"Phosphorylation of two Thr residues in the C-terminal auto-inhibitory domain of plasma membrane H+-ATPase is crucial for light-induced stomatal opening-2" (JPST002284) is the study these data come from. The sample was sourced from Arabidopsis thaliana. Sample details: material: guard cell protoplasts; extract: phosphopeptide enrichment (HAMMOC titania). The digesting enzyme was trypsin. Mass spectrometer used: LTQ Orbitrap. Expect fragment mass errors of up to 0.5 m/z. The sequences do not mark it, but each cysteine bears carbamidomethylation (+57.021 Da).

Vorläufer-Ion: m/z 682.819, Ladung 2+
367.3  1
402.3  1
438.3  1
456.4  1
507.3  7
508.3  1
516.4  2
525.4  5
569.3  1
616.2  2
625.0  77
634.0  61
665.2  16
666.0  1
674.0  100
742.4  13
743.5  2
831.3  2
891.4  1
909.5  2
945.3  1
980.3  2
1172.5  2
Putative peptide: ERVAS(ph)PENGAVR
Certainty: 0.99
Mods: phosphorylation on S5
Elemental formula: C52H90N19O22P
Calculated mass: 1363.6245 Da
Cleavages seen: 5 of 11
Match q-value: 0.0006
Observed mass: 1363.623 Da
Fragment annotation:
367.3  b3-18
402.3  y4
438.3  b4-18
456.4  b4
516.4  y5
525.4  b5-98
634.0  parent-98^2+
674.0  parent-18^2+
742.4  y7
743.5  y7 13C
980.3  y9
1172.5  b11-18